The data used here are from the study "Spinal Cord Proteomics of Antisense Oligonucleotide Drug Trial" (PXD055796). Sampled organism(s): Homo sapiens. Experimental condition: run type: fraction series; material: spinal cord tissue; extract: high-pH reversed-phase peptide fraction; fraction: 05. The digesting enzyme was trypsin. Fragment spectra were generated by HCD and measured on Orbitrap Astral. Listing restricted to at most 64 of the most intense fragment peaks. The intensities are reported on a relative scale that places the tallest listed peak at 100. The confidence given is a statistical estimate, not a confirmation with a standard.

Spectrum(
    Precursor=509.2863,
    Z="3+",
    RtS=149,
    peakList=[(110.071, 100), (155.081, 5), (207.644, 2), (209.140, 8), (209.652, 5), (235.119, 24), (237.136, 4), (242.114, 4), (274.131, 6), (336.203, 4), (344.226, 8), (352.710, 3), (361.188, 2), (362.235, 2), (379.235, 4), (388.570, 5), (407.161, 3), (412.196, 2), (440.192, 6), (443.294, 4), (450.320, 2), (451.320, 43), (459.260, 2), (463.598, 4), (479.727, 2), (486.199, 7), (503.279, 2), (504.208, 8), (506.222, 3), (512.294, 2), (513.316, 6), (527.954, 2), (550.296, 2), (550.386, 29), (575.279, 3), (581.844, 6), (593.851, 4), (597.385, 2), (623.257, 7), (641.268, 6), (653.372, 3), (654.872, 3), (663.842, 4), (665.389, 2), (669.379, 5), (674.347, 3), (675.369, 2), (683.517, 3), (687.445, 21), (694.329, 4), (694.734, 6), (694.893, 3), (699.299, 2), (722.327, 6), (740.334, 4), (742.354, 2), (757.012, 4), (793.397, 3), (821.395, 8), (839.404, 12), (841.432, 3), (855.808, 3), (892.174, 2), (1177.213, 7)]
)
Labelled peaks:
451.320	y1 +K(+304.21)
550.386	y2 +V
687.445	y3 +H
344.226	y3(2+)
443.294	y5(2+) +VV
694.893	y10(2+)
463.598	y10(3+)
235.119	b2 +HP
641.268	b6
740.334	b7 +V
839.404	b8 +V
274.131	b3-H2O
623.257	b6-H2O
722.327	b7-H2O
821.395	b8-H2O
479.727	b9-H2O(2+)
503.279	prec-H2O(3+)
155.081	internal PG
209.140	internal VH-CO
237.136	internal VH
242.114	internal PGS
336.203	internal VVH
504.208	internal PGSFD
110.071	imm. H
Peptide call: HPGSFDVVHVK(+304.21)
How sure: 0.99
Also possible: none
Modified residues: a TMTpro tag on K11
Formula: C64[13C]7H109N17[15N]2O18
Monoisotopic mass: 1524.8374 Da
Intensity explained: 70%
Bonds covered: 7 of 10
Precursor neutral mass: 1524.837 Da